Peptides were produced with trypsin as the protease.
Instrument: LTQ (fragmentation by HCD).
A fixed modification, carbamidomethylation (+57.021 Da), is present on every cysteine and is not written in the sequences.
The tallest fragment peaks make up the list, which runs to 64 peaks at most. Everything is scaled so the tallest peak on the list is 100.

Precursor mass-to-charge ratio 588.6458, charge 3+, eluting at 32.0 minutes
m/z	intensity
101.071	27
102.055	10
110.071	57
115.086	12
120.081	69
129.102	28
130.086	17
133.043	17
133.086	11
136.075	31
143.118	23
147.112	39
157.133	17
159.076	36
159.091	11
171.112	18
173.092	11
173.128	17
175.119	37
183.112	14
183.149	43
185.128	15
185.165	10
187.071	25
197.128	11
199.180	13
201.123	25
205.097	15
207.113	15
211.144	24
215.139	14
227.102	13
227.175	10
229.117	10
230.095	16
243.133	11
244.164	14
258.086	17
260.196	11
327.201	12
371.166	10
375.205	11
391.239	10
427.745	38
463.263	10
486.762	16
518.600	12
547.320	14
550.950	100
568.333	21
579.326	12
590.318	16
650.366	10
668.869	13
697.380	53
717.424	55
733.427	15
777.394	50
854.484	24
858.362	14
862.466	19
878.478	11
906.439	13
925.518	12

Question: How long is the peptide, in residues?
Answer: Number of residues: 18.

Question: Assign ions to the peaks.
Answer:
| m/z | ion |
|---|---|
| 175.119 | y1 |
| 547.320 | y5 |
| 717.424 | y7 |
| 854.484 | y8 |
| 427.745 | y8++ |
| 925.518 | y9 |
| 463.263 | y9++ |
| 568.333 | y11++ |
| 668.869 | y14++ |
| 697.380 | y15++ |
| 777.394 | y16++ |
| 518.600 | y16+++ |
| 550.950 | y17+++ |
| 211.144 | b2 |
| 183.149 | a2 |
| 110.071 | imm H |
| 133.043 | imm C(cam) |

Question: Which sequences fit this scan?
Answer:
#1 LPCGGGSPLAHGLTTAVR - near certain